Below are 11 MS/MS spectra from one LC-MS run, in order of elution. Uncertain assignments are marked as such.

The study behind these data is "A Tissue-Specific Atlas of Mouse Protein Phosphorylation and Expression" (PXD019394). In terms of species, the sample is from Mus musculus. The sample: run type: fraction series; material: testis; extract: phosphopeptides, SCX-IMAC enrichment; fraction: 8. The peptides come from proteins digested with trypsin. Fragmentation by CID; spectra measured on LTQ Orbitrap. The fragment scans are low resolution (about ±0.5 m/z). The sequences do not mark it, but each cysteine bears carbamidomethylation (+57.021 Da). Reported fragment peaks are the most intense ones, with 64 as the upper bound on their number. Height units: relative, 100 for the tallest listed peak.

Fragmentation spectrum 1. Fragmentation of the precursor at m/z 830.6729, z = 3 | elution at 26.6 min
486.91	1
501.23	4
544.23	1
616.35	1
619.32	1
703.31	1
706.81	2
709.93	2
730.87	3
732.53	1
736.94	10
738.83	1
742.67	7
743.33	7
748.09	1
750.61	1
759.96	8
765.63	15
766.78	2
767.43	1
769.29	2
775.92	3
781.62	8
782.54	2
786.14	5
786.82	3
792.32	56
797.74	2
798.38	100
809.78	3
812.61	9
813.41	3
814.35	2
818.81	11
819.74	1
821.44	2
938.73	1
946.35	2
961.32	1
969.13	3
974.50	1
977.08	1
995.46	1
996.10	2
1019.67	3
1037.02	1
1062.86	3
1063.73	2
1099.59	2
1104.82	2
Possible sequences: {"S(+79.97)PTSTNSSVHTGS(+79.97)DVEQDPEKK": "uncertain", "S(+79.97)PTSTNSSVHT(+79.97)GSDVEQDPEKK": "outside chance"}
Assignments for the first candidate:
- 501.23: y4
- 706.81: y12²⁺
- 969.13: y17²⁺
- 1019.67: y18²⁺
- 1062.86: y19²⁺
- 759.96: b14²⁺
- 946.35: b18-H3PO4²⁺
- 1099.59: b20-H2O²⁺
- 798.38: precursor-H3PO4³⁺

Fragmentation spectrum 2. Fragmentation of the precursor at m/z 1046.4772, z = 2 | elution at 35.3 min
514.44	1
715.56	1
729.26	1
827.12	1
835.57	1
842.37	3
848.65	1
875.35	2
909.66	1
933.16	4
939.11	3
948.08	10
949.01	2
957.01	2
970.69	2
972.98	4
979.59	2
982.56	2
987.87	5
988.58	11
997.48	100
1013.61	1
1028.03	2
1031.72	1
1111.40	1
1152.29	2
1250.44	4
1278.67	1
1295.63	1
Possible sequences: {"S(+79.97)AASREDLAGPDIGASPQGGR": "uncertain", "SAAS(+79.97)REDLAGPDIGASPQGGR": "uncertain"}
Assignments for the first candidate:
- 729.26: y8
- 842.37: y9
- 1250.44: b12
- 997.48: precursor-H3PO4²⁺

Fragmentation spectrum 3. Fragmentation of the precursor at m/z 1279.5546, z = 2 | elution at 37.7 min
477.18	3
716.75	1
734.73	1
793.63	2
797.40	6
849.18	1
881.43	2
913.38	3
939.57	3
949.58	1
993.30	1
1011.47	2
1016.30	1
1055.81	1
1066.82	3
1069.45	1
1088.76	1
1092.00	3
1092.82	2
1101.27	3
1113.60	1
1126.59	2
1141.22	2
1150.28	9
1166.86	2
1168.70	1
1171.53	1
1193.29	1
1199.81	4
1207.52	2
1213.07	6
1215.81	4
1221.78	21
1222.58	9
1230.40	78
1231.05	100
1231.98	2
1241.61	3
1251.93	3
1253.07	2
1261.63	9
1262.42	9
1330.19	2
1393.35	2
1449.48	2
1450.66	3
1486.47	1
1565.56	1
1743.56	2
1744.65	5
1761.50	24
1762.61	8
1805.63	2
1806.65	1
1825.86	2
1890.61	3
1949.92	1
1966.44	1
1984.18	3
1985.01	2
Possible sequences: {"KMS(+79.97)LQEPSQGGPASSSNSLDMNGR": "probable"}
Stretches of unproven order: K1-Q5, P7-Q9, G10-S15, S16-D20, M21-R24
Assignments:
- 477.18: y4
- 993.30: y9
- 1449.48: y15
- 1761.50: y18
- 881.43: y18²⁺
- 1890.61: y19
- 797.40: b6
- 1565.56: b15
- 1744.65: y18-NH3
- 1011.47: b9-H3PO4
- 1450.66: a14
- 1150.28: y11-NH3 or y22²⁺
- 1231.05: precursor-H3PO4²⁺
- 1762.61: y18 iso1

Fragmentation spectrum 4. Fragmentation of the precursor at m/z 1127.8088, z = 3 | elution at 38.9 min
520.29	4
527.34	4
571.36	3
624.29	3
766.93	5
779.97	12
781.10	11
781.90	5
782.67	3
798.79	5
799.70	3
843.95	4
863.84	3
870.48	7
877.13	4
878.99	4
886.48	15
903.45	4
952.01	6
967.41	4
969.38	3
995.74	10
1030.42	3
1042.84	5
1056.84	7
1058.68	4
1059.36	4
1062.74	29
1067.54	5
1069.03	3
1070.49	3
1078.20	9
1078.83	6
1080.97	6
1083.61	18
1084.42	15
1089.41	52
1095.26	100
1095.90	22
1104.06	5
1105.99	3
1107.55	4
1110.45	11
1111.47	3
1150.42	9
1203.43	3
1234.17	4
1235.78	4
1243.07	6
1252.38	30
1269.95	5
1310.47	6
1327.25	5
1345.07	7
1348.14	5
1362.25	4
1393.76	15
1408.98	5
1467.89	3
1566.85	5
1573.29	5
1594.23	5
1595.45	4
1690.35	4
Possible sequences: {"GGGEGAS(+79.97)PADARFPEDQTPITNS(+79.97)PASAGDHVGR": "uncertain", "GGGEGAS(+79.97)PADARFPEDQTPITNSPAS(+79.97)AGDHVGR": "outside chance", "GGGEGAS(+79.97)PADARFPEDQT(+79.97)PITNSPASAGDHVGR": "outside chance", "GGGEGAS(+79.97)PADARFPEDQTPIT(+79.97)NSPASAGDHVGR": "outside chance"}
Assignments for the first candidate:
- 624.29: y12²⁺
- 779.97: y15²⁺
- 1252.38: y23²⁺
- 1393.76: y26²⁺
- 967.41: y19-H3PO4²⁺
- 1089.41: b12-NH3 or y21-H3PO4²⁺
- 1095.26: precursor-H3PO4³⁺

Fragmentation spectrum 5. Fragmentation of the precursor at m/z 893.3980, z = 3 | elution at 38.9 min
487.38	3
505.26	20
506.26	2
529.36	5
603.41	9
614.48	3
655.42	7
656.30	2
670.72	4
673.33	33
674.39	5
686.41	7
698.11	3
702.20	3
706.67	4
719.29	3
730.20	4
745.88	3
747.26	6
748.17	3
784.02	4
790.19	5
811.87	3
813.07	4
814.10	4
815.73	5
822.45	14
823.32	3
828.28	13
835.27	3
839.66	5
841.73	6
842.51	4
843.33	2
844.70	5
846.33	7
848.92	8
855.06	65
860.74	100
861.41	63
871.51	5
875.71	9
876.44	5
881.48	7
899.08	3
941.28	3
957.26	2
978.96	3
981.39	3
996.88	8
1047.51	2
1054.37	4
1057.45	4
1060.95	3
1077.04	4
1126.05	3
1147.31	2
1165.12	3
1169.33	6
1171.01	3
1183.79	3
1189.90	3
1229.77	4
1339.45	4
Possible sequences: {"ITVEKDPDSALGIS(+79.97)DGETS(+79.97)PSSKGK": "favoured", "ITVEKDPDSALGIS(+79.97)DGET(+79.97)SPSSKGK": "outside chance", "ITVEKDPDS(+79.97)ALGISDGETS(+79.97)PSSKGK": "outside chance"}
Assignments for the first candidate:
- 603.41: y6
- 871.51: y8
- 1057.45: y10
- 1339.45: y12
- 822.45: y23³⁺
- 686.41: b6
- 860.74: precursor-H3PO4³⁺

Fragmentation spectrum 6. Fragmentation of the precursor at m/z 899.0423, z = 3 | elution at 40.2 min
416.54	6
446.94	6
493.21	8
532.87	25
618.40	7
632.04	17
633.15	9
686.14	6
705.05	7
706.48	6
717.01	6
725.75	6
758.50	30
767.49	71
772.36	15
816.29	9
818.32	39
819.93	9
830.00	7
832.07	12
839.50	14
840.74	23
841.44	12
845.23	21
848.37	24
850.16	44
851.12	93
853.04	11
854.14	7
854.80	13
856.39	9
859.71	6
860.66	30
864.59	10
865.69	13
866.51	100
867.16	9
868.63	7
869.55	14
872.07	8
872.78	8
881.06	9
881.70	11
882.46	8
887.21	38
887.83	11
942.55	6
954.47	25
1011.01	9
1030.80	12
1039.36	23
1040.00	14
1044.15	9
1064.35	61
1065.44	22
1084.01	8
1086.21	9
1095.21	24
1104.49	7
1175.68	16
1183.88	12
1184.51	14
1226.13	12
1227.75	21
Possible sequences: {"SGPSCEGNLGGDRYT(+79.97)PNFNVSSSGR": "secure"}
Stretches of unproven order: S1-G2, S4-E6, N8-G11, D12-R13, P16-F18, N19-V20, S21-R25
Assignments:
- 493.21: y5
- 706.48: y7
- 1064.35: y10
- 532.87: y10²⁺
- 705.05: y12²⁺
- 840.74: y14²⁺
- 1011.01: y18²⁺
- 1039.36: y19²⁺
- 1227.75: y22²⁺
- 851.12: y23³⁺
- 618.40: b6
- 725.75: b14²⁺
- 819.93: y15-H3PO4²⁺
- 848.37: y16-H3PO4²⁺
- 717.01: b14-H2O²⁺
- 767.49: b15-H3PO4²⁺
- 872.78: b17-H3PO4²⁺
- 816.29: b15²⁺ or b16-H3PO4²⁺
- 1183.88: y21²⁺ or b23-H3PO4²⁺
- 866.51: precursor-H3PO4³⁺
- 1065.44: y10 iso1

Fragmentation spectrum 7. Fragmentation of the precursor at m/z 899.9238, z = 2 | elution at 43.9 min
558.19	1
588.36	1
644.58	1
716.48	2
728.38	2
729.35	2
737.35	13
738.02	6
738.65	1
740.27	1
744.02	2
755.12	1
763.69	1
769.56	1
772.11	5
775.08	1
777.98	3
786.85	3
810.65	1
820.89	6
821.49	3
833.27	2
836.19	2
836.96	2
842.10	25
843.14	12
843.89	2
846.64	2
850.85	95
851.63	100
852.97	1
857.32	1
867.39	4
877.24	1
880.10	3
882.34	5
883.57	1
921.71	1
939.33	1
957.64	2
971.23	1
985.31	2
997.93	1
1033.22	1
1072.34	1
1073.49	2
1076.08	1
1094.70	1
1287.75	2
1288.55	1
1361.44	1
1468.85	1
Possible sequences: {"SAS(+79.97)WGSADQLKEQIAK": "probable"}
Stretches of unproven order: S1-A2, G5-D8, Q9-K16
Assignments:
- 957.64: y8
- 1287.75: y12
- 737.35: y13²⁺
- 820.89: y14²⁺
- 842.10: b8
- 772.11: y14-H3PO4²⁺
- 558.19: b6-H3PO4
- 777.98: b15-H3PO4²⁺
- 850.85: precursor-H3PO4²⁺
- 843.14: b8 iso1
- 1288.55: y12 iso1

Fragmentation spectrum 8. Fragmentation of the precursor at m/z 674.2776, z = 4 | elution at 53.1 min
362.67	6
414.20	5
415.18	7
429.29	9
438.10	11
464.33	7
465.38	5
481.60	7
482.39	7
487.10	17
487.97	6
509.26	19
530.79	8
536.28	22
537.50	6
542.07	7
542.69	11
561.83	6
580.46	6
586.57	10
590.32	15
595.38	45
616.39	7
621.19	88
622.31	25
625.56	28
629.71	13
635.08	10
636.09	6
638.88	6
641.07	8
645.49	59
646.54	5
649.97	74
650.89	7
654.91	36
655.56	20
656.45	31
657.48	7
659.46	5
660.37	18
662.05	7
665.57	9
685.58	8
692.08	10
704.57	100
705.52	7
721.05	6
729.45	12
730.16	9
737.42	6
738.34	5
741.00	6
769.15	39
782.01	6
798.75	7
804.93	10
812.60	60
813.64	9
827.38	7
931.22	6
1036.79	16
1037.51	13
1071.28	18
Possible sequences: {"GQLHGS(+79.97)S(+79.97)DESEVENEAKDIFSQK": "secure"}
Stretches of unproven order: G1-S6, D8-E9, N14-K17, F20-K23
Assignments:
- 509.26: y4
- 737.42: y6
- 590.32: y10²⁺
- 654.91: y11²⁺
- 704.57: y12²⁺
- 769.15: y13²⁺
- 812.60: y14²⁺
- 660.37: b6
- 827.38: b7
- 414.20: b7²⁺
- 1071.28: b9
- 1036.79: b18²⁺
- 487.10: b9-H3PO4²⁺
- 530.79: b10-H3PO4²⁺
- 595.38: b11-H3PO4²⁺
- 729.45: b19³⁺ or b7-H3PO4
- 649.97: precursor-H3PO4⁴⁺

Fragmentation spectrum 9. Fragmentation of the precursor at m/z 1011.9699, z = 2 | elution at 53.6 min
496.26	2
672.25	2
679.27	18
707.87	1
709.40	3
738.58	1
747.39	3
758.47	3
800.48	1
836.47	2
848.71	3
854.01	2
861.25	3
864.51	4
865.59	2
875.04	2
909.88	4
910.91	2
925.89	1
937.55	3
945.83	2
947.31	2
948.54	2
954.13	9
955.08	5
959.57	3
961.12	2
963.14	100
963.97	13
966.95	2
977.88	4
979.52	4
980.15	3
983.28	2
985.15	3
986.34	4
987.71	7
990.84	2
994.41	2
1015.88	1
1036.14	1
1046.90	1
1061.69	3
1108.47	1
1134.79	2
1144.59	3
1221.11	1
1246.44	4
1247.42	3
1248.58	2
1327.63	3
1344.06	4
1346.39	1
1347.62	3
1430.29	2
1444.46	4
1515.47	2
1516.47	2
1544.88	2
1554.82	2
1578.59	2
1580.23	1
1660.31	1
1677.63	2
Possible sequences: {"FGGFVAWNS(+79.97)LGQPHVNGR": "secure"}
Stretches of unproven order: F1-G2, G3-V5, A6-N8, S9-L10, G11-Q12, P13-V15, N16-R18
Assignments:
- 679.27: y6
- 864.51: y8
- 1144.59: y10
- 758.47: y13²⁺
- 909.88: y16²⁺
- 1677.63: b15
- 959.57: y9-H2O
- 709.40: y13-H3PO4²⁺
- 747.39: b7-H2O
- 1061.69: b10-H3PO4
- 1327.63: b12-NH3
- 963.14: precursor-H3PO4²⁺
- 865.59: y8 iso1

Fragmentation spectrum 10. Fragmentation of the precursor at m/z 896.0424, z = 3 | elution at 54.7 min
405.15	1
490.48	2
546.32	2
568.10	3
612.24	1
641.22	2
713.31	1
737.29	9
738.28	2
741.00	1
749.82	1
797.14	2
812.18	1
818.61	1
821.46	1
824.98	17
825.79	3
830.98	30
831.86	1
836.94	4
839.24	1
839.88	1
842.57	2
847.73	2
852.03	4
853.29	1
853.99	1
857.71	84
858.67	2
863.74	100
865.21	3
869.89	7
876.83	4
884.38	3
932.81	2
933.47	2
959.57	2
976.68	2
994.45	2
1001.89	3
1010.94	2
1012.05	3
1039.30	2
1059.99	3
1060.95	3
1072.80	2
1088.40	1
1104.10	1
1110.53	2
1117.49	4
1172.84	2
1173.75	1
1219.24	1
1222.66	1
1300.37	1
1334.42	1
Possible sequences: {"RES(+79.97)DS(+79.97)SLGTLEEDELKPCFWK": "uncertain", "RES(+79.97)DSS(+79.97)LGTLEEDELKPCFWK": "outside chance"}
Assignments for the first candidate:
- 737.29: y5
- 865.21: y6
- 876.83: y14²⁺
- 1059.99: y17²⁺
- 1117.49: y18²⁺
- 568.10: b4
- 863.74: precursor-H3PO4³⁺
- 738.28: y5 iso1

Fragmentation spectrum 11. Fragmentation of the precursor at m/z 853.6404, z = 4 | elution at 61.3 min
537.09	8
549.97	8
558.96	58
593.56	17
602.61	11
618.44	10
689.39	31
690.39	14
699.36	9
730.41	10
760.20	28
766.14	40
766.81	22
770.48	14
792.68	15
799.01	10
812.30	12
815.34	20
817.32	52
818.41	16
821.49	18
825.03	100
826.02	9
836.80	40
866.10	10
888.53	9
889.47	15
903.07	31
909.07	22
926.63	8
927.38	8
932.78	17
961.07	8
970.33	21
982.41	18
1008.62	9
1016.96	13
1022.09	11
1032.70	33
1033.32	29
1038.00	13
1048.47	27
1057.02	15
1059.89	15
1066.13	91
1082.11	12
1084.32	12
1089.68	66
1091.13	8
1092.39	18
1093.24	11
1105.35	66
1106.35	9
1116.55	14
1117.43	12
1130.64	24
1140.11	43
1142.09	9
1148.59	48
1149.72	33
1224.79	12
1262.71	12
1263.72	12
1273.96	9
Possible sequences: {"GQLSDDEKFLFVDKNFMNS(+79.97)PMAQADWVAK": "favoured", "GQLS(+79.97)DDEKFLFVDKNFMNSPMAQADWVAK": "outside chance"}
Assignments for the first candidate:
- 618.44: y5
- 689.39: y6
- 817.32: y7
- 888.53: y8
- 1116.55: y10
- 558.96: y10²⁺
- 1016.96: y17²⁺
- 1140.11: y19²⁺
- 1148.59: b19²⁺
- 1091.13: y19-H3PO4²⁺
- 766.14: b19³⁺ or b20-H3PO4³⁺
- 1262.71: b21²⁺ or b11-H2O
- 690.39: y6 iso1
- 818.41: y7 iso1
- 1117.43: y10 iso1